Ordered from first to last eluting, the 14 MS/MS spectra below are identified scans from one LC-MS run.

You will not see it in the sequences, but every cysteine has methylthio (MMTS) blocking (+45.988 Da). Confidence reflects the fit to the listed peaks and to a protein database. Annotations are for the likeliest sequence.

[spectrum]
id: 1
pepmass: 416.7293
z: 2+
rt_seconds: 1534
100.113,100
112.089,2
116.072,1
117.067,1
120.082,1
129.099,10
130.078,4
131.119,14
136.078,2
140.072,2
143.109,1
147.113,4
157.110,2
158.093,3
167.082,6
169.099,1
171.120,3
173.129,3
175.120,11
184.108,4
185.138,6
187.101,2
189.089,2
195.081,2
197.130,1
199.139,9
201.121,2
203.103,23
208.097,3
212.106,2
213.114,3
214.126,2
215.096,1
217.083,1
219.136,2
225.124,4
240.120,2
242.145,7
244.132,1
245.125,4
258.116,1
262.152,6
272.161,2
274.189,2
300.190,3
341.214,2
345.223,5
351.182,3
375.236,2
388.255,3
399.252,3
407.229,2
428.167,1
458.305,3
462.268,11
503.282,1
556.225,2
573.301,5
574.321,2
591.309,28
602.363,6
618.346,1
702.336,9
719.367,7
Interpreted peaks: 175.120 [y1 +R]; 262.152 [y2 +S]; 375.236 [y3 +I]; 462.268 [y4 +S]; 591.309 [y5 +E]; 719.367 [y6 +Q]; 157.110 [y1-H2O]; 158.093 [y1-NH3]; 245.125 [y2-NH3]; 573.301 [y5-H2O]; 702.336 [y6-NH3]; 351.182 [y6-H2O 2+]; 225.124 [b2-NH3]
Likeliest peptide: LQESISR
Confidence: high, 99%
Protein: V-type proton ATPase subunit C (KY290_019801, A0ABQ7VI15)
Protein's organism: Solanum tuberosum

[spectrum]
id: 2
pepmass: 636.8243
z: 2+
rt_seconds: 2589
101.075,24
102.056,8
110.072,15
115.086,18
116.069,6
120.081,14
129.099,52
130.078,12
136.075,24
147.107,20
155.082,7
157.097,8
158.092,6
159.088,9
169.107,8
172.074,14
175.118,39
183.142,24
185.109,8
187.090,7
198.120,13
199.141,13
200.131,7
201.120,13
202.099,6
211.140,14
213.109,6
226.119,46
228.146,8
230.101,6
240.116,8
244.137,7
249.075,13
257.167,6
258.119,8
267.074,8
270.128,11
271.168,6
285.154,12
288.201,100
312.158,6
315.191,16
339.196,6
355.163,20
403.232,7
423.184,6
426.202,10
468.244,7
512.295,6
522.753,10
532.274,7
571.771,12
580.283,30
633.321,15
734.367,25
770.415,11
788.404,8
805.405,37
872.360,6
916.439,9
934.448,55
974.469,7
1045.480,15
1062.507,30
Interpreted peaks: 175.118 [y1 +R]; 288.201 [y2 +L]; 403.232 [y3 +D]; 532.274 [y4 +E]; 633.321 [y5 +T]; 734.367 [y6 +T]; 805.405 [y7 +A]; 934.448 [y8 +E]; 1062.507 [y9 +Q]; 580.283 [y10 2+ +P]; 468.244 [b4]; 158.092 [y1-NH3]; 916.439 [y8-H2O]; 1045.480 [y9-NH3]; 522.753 [y9-H2O 2+]; 571.771 [y10-NH3 2+]; 226.119 [internal PQ]; 355.163 [internal PQE]; 102.056 [Imm-E]
Likeliest peptide: LPQEATTEDLR
Confidence: high, 99%

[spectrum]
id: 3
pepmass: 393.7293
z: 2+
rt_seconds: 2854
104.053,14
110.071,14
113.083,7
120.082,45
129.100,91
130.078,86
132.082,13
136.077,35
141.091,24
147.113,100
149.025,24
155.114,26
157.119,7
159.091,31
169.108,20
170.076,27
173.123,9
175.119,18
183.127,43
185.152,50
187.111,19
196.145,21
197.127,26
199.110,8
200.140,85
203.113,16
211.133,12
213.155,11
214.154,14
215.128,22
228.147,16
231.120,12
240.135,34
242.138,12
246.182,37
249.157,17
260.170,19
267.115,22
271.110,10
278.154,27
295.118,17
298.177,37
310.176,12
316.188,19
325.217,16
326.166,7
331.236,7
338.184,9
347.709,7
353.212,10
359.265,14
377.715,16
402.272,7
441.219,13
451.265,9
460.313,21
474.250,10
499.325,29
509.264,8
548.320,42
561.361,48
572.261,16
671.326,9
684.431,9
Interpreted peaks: 147.113 [y1 +K]; 331.236 [y3 +AI]; 402.272 [y4 +A]; 499.325 [y5 +P]; 159.091 [Imm-W]
Likeliest peptide: WTPAAIK
Confidence: fairly high, 90%

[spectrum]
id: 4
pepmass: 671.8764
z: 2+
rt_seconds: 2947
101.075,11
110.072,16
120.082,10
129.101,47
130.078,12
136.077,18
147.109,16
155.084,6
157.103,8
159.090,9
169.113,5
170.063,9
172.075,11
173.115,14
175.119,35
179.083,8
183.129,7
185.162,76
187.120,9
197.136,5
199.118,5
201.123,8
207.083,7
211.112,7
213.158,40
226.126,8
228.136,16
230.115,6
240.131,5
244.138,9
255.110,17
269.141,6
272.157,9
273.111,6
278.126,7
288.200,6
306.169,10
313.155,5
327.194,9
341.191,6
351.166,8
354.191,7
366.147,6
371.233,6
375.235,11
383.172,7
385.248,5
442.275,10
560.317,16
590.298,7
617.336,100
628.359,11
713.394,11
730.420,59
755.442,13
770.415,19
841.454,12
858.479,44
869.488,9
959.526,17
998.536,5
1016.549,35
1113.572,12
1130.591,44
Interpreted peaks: 175.119 [y1 +R]; 288.200 [y2 +I]; 375.235 [y3 +S]; 560.317 [y5 +GQ]; 617.336 [y6 +G]; 730.420 [y7 +L]; 858.479 [y8 +Q]; 959.526 [y9 +T]; 1016.549 [y10 +G]; 1130.591 [y11 +N]; 213.158 [b2 +VL]; 713.394 [y7-NH3]; 841.454 [y8-NH3]; 998.536 [y10-H2O]; 1113.572 [y11-NH3]; 185.162 [a2]; 201.123 [internal SI]; 228.136 [internal LN]; 230.115 [internal TQ]
Likeliest peptide: VLNGTQLGGQSIR
Confidence: high, 99%

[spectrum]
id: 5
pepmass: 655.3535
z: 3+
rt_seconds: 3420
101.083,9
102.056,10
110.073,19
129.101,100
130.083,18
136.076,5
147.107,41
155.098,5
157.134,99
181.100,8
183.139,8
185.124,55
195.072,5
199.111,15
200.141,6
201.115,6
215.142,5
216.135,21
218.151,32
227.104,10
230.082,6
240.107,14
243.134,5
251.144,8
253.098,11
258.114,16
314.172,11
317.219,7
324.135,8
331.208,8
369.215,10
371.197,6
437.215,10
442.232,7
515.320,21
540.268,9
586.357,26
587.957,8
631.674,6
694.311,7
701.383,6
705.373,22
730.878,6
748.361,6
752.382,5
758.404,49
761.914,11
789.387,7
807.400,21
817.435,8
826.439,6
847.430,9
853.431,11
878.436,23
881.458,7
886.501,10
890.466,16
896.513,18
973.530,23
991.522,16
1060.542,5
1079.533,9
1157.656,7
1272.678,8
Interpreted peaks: 218.151 [y2 +AK]; 317.219 [y3 +V]; 515.320 [y5 +PT]; 586.357 [y6 +A]; 701.383 [y7 +D]; 758.404 [y8 +G]; 886.501 [y9 +K]; 973.530 [y10 +S]; 1157.656 [y12 +AI]; 1272.678 [y13 +D]; 705.373 [y14 2+ +H]; 761.914 [y15 2+ +L]; 890.466 [y17 2+ +EQ]; 631.674 [y18 3+ +L]; 314.172 [b3 +ALE]; 442.232 [b4 +Q]; 807.400 [b7 +LHD]; 878.436 [b8 +A]; 991.522 [b9 +I]; 129.101 [y1-H2O]; 200.141 [y2-H2O]; 371.197 [y8-NH3 2+]; 817.435 [y16-NH3 2+]; 881.458 [y17-H2O 2+]; 789.387 [b7-H2O]; 1060.542 [b10-H2O]; 157.134 [a2]; 216.135 [internal SK]; 243.134 [internal LE]; 369.215 [internal APTV]; 437.215 [internal LHDA]; 102.056 [Imm-E]; 110.073 [Imm-H]
Likeliest peptide: ALEQLHDAISKGDAPTVAK
Confidence: high, 99%
Protein: Superoxide dismutase (KY290_027822, A0ABQ7UG49)
Protein's organism: Solanum tuberosum

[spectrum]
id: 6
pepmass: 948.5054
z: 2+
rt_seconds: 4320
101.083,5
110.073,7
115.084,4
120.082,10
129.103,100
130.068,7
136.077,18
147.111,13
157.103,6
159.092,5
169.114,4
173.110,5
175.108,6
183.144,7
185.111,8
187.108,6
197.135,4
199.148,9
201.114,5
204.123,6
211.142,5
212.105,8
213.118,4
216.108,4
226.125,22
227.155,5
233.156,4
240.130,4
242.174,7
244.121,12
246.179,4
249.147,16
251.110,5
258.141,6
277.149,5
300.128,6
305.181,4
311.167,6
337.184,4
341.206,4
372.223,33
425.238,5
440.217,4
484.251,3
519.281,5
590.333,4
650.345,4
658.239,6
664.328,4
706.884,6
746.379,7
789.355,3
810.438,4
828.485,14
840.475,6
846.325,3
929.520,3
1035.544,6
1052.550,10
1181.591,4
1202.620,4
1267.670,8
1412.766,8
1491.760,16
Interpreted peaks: 147.111 [y1 +K]; 246.179 [y2 +V]; 590.333 [y5 +ASW]; 840.475 [y7 +HI]; 1052.550 [y9 +PD]; 1181.591 [y10 +E]; 1491.760 [y13 +PNV]; 746.379 [y13 2+]; 810.438 [y14 2+ +K]; 129.103 [y1-H2O]; 1035.544 [y9-NH3]; 110.073 [Imm-H]; 136.077 [Imm-Y]; 159.092 [Imm-W]
Likeliest peptide: YLKPNVEPDHIASWVK
Confidence: high, 99%

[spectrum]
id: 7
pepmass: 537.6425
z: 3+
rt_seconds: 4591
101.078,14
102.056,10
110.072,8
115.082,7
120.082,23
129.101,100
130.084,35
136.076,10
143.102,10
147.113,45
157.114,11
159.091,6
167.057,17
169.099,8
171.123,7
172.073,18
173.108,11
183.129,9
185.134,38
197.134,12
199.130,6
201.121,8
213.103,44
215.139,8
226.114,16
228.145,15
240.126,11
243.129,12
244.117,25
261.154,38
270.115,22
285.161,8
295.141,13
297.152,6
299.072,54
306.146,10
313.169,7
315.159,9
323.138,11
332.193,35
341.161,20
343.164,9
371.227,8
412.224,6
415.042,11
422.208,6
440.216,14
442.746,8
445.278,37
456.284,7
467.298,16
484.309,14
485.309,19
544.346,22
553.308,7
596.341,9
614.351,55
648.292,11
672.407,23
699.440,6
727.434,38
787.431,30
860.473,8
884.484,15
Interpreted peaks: 147.113 [y1 +K]; 261.154 [y2 +N]; 332.193 [y3 +A]; 445.278 [y4 +I]; 544.346 [y5 +V]; 672.407 [y7 +GA]; 787.431 [y8 +D]; 884.484 [y9 +P]; 442.746 [y9 2+]; 485.309 [b5]; 614.351 [b6 +E]; 727.434 [b7 +I]; 129.101 [y1-H2O]; 467.298 [b5-H2O]; 596.341 [b6-H2O]; 699.440 [a7]; 343.164 [internal DGAV]; 371.227 [internal KLE]; 440.216 [internal PDGAV]; 102.056 [Imm-E]
Likeliest peptide: SGVKLEIPDGAVIANK
Confidence: high, 99%

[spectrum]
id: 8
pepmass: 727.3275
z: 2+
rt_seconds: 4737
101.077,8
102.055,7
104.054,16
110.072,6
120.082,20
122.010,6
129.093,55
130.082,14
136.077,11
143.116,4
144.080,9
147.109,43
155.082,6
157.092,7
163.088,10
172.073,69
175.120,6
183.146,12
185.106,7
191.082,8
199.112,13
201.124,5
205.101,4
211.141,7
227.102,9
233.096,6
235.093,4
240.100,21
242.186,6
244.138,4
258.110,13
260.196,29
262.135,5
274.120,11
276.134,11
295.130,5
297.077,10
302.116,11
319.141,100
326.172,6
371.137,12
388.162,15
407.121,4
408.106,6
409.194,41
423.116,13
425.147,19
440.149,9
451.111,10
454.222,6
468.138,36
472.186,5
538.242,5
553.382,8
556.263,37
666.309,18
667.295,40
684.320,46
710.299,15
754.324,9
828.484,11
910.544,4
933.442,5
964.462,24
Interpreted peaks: 262.135 [y2 +DK]; 538.242 [y4 +FE]; 667.295 [y5 +E]; 754.324 [y6 +S]; 964.462 [y8 +PL]; 258.110 [b2 +EQ]; 240.100 [b2-H2O]; 371.137 [b3-H2O]; 472.186 [b4-H2O]; 102.055 [a1]; 104.054 [Imm-M]; 120.082 [Imm-F]
Likeliest peptide: EQMTPLSEFEDK
Confidence: high, 99%
Protein: Tr-type G domain-containing protein (KY290_033912, A0ABQ7U3L4)
Protein's organism: Solanum tuberosum

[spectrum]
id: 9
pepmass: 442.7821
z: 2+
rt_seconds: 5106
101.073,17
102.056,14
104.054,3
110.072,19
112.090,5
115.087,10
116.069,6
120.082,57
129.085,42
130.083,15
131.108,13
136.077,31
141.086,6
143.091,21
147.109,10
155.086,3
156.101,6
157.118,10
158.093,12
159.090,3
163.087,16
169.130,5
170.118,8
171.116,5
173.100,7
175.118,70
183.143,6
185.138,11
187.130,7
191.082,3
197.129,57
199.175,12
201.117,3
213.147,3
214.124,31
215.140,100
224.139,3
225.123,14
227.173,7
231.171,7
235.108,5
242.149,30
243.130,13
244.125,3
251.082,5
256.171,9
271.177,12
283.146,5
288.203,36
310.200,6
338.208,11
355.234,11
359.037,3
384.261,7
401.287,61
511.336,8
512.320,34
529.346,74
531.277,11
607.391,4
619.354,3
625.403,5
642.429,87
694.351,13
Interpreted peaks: 175.118 [y1 +R]; 288.203 [y2 +L]; 401.287 [y3 +L]; 529.346 [y4 +Q]; 642.429 [y5 +L]; 243.130 [b2 +EI]; 158.093 [y1-NH3]; 271.177 [y2-NH3]; 384.261 [y3-NH3]; 511.336 [y4-H2O]; 512.320 [y4-NH3]; 625.403 [y5-NH3]; 225.123 [b2-H2O]; 338.208 [b3-H2O]; 102.056 [a1]; 215.140 [a2]; 227.173 [internal IL]; 242.149 [internal LQ]; 355.234 [internal ILQ]
Likeliest peptide: EILQLLR
Confidence: fairly high, 95%

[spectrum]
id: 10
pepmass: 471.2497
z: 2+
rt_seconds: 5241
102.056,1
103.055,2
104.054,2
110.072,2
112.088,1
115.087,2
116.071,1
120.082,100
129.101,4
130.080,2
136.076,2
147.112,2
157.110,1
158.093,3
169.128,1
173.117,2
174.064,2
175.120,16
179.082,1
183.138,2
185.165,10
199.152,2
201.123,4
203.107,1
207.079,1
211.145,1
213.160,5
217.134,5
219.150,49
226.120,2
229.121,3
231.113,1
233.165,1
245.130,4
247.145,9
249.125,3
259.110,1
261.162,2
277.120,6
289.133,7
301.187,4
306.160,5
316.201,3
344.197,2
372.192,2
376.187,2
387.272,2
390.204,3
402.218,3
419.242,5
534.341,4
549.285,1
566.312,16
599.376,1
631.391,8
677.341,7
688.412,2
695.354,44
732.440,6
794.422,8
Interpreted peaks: 175.120 [y1 +R]; 306.160 [y2 +M]; 419.242 [y3 +L]; 566.312 [y4 +F]; 695.354 [y5 +E]; 794.422 [y6 +V]; 247.145 [b2 +FV]; 376.187 [b3 +E]; 157.110 [y1-H2O]; 158.093 [y1-NH3]; 289.133 [y2-NH3]; 402.218 [y3-NH3]; 549.285 [y4-NH3]; 677.341 [y5-H2O]; 219.150 [a2]; 233.165 [internal FL-CO]; 245.130 [internal LM]; 249.125 [internal EF-CO]; 259.110 [internal EF-H2O]; 261.162 [internal FL]; 277.120 [internal EF]; 372.192 [internal EFL-H2O]; 390.204 [internal EFL]; 102.056 [Imm-E]; 104.054 [Imm-M]; 112.088 [Imm-R-NH3]; 120.082 [Imm-F]
Likeliest peptide: FVEFLMR
Confidence: high, 99%
Protein: Importin subunit alpha (KY290_001385, A0ABQ7WP97)
Protein's organism: Solanum tuberosum

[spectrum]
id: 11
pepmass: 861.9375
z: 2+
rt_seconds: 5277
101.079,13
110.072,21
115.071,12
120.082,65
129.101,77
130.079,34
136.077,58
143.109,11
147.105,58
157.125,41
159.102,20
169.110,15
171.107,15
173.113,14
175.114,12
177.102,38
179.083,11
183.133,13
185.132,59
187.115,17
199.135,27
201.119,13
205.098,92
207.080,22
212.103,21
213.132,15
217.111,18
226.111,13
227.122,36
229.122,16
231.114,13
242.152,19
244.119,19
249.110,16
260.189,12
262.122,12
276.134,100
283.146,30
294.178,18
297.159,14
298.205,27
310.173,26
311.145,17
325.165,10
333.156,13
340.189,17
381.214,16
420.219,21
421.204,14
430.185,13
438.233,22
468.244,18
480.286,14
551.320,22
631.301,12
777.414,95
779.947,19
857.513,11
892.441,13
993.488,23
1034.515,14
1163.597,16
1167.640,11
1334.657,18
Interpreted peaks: 310.173 [y2 +YK]; 438.233 [y3 +Q]; 551.320 [y4 +I]; 777.414 [y6 +PE]; 892.441 [y7 +D]; 993.488 [y8 +T]; 1163.597 [y10 +GL]; 1334.657 [y12 +GN]; 205.098 [b2 +GF]; 276.134 [b3 +A]; 129.101 [y1-H2O]; 421.204 [y3-NH3]; 177.102 [a2]; 242.152 [internal AIG]; 340.189 [internal PEI]; 468.244 [internal PEIQ]; 120.082 [Imm-F]; 136.077 [Imm-Y]
Likeliest peptide: GFAIGNGLTDPEIQYK
Confidence: high, 99%

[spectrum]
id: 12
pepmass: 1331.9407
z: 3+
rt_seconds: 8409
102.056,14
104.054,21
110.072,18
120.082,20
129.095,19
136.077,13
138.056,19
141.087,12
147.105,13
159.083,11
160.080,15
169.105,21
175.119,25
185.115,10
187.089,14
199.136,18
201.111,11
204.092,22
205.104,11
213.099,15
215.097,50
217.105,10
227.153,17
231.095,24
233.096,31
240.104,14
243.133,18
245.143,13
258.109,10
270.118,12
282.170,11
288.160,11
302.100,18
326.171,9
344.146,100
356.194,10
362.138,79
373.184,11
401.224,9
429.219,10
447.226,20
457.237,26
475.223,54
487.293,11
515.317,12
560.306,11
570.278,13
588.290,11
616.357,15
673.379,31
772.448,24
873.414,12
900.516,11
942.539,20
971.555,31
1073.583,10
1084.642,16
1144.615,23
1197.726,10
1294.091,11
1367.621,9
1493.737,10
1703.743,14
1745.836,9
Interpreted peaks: 175.119 [y1 +R]; 942.539 [y8]; 1073.583 [y9 +M]; 1144.615 [y10 +A]; 1493.737 [y13 +SFD]; 1745.836 [y15 +HD]; 873.414 [y15 2+]; 1294.091 [y22 2+]; 1367.621 [y23 2+ +F]; 1703.743 [y29 2+]; 233.096 [b2 +MT]; 362.138 [b3 +E]; 475.223 [b4 +L]; 205.104 [a2]; 447.226 [a4]; 344.146 [internal DEV]; 102.056 [Imm-E]; 104.054 [Imm-M]; 110.072 [Imm-H]; 120.082 [Imm-F]; 136.077 [Imm-Y]
Likeliest peptide: MTELLGTEQQEFFTSYDEVHDSFDAMGLQENLLR
Confidence: fairly high, 90%

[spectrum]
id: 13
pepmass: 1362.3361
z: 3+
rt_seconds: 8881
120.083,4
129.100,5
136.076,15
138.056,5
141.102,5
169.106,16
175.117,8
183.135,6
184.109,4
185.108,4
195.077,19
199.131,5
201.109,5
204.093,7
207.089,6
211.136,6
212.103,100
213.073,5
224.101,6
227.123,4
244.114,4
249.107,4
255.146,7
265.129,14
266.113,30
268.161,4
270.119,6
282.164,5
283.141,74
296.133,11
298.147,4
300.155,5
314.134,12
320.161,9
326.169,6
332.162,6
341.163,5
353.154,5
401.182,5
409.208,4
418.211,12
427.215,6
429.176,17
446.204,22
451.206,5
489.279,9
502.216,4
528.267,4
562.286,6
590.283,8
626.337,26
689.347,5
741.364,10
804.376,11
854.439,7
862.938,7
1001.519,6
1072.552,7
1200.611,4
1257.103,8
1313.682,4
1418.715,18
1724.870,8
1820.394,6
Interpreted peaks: 175.117 [y1 +R]; 489.279 [y5]; 626.337 [y6 +H]; 741.364 [y7 +D]; 854.439 [y8 +I]; 1001.519 [y9 +F]; 1072.552 [y10 +A]; 1200.611 [y11 +Q]; 1313.682 [y12 +L]; 1724.870 [y16]; 862.938 [y16 2+]; 1257.103 [y24 2+]; 1418.715 [y27 2+ +PLI]; 1820.394 [y34 2+]; 212.103 [b2 +NP]; 283.141 [b3 +A]; 446.204 [b4 +Y]; 528.267 [y10-NH3 2+]; 195.077 [b2-NH3]; 265.129 [b3-H2O]; 266.113 [b3-NH3]; 429.176 [b4-NH3]; 184.109 [a2]; 255.146 [a3]; 418.211 [a4]; 314.134 [internal PDT]; 326.169 [internal DPL]; 332.162 [internal PAY]; 427.215 [internal PDTL]; 590.283 [internal PDTLY]; 689.347 [internal PDTLYV]; 120.083 [Imm-F]; 136.076 [Imm-Y]
Likeliest peptide: NPAYPDTLYVDPLIGPDTVSTMPDQALQAFIDHGSVAR
Confidence: fairly high, 90%

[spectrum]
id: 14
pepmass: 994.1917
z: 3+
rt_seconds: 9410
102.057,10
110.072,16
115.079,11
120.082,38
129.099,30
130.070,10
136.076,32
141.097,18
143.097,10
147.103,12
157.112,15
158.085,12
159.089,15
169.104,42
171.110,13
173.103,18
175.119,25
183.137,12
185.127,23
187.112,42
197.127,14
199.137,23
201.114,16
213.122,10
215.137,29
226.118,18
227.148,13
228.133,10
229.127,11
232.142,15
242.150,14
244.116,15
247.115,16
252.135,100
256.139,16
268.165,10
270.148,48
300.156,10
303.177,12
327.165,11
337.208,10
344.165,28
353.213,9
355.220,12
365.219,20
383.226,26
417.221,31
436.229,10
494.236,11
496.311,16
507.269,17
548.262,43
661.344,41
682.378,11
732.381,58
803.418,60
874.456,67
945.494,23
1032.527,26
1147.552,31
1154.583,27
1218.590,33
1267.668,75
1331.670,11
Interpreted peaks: 175.119 [y1 +R]; 232.142 [y2 +G]; 303.177 [y3 +A]; 417.221 [y4 +N]; 548.262 [y5 +M]; 661.344 [y6 +L]; 732.381 [y7 +A]; 803.418 [y8 +A]; 874.456 [y9 +A]; 945.494 [y10 +A]; 1032.527 [y11 +S]; 1147.552 [y12 +D]; 1218.590 [y13 +A]; 1331.670 [y14 +I]; 215.137 [b2 +LT]; 1154.583 [b10]; 1267.668 [b11 +I]; 197.127 [b2-H2O]; 268.165 [b3-H2O]; 185.127 [internal IA]; 228.133 [internal NI]; 300.156 [internal IAD]; 383.226 [internal IPAT]; 494.236 [internal HENI]; 496.311 [internal PATLI]; 110.072 [Imm-H]; 120.082 [Imm-F]
Likeliest peptide: LTAFELVHENIPATLIADSAAAALMNAGR
Confidence: high, 99%
Protein: Methylthioribose-1-phosphate isomerase (KY290_033736, A0ABQ7U2J9)
Protein's organism: Solanum tuberosum

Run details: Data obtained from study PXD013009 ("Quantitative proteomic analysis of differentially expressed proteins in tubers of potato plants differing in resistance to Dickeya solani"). Origin (species): Solanum tuberosum. The sample: material: tuber tissue. Proteolysis was carried out with trypsin. Source instrument: Q Exactive.